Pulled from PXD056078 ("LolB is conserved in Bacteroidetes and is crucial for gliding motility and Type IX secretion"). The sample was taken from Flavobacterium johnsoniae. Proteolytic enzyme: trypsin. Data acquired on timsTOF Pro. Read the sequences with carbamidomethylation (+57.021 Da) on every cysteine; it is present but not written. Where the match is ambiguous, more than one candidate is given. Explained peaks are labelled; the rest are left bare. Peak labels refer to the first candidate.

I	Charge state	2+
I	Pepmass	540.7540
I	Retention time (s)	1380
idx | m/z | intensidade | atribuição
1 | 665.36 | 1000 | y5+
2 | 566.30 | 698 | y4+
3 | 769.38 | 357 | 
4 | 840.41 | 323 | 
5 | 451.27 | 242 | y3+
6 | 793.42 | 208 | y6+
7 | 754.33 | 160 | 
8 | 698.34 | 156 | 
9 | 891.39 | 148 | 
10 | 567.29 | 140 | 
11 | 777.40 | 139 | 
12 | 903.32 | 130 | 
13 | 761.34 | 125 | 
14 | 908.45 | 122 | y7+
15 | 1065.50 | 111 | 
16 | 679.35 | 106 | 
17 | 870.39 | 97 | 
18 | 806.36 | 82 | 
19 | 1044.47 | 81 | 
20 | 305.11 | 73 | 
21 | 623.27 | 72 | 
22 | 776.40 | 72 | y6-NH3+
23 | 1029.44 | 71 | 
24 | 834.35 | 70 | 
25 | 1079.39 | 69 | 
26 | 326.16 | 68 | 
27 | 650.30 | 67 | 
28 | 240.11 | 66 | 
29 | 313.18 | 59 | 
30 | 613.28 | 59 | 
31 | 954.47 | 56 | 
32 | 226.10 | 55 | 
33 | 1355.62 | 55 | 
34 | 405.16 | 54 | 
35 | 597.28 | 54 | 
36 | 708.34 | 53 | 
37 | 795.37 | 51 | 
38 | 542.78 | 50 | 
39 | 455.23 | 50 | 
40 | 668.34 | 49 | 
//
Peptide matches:
1) GDDQVDYLR 99%
PTMs: none; Elemental formula: C45H69N13O18; Share of listed intensity explained: 41%; Bonds covered: 5 of 8; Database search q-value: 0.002; Measured neutral mass: 1079.493 Da; Termini: one end was not made by the enzyme; Order not fixed by the main ion series: G1-D2, Y7-R9